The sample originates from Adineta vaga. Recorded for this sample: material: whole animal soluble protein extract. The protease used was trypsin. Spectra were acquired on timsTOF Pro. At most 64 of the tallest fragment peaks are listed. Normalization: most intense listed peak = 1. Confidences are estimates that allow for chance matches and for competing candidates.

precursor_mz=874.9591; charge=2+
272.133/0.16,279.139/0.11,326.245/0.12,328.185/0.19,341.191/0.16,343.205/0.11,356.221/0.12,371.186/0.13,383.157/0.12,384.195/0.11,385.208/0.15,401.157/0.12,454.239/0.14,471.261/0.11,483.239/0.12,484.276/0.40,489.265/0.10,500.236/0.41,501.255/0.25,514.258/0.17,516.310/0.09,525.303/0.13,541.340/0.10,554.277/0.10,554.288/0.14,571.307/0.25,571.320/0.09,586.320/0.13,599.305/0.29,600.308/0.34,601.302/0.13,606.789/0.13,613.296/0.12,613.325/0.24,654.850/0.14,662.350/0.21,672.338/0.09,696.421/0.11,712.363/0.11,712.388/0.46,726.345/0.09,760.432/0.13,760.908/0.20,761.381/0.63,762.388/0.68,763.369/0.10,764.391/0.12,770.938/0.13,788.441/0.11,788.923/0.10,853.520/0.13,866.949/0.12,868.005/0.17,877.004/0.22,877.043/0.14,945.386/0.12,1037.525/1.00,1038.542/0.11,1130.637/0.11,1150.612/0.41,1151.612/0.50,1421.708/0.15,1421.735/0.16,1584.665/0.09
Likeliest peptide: VEVGDVIYIEANSGGVK
Probability correct: 0.90
Mods: none
Chemical formula: C77H125N19O27
Calculated mass: 1747.8992 Da
Error: +2.5 ppm
Cleavages seen: 7 of 16
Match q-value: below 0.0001
Protein match: RuvB-like helicase (EDS130_LOCUS11787, A0A816G2E6)
Protein positions: 185-201
Neutral mass: 1747.904 Da
Assigned peaks: y8 (761.38); y10 +YI (1037.53); y11 +I (1150.61); y14 +GDV (1421.74); y15(2+) +V (760.91); b3 +VEV (328.19); b4 +G (385.21); b5 +D (500.24); b6 +V (599.31); b7 +I (712.39); a6 (571.31); y11 13C (1151.61)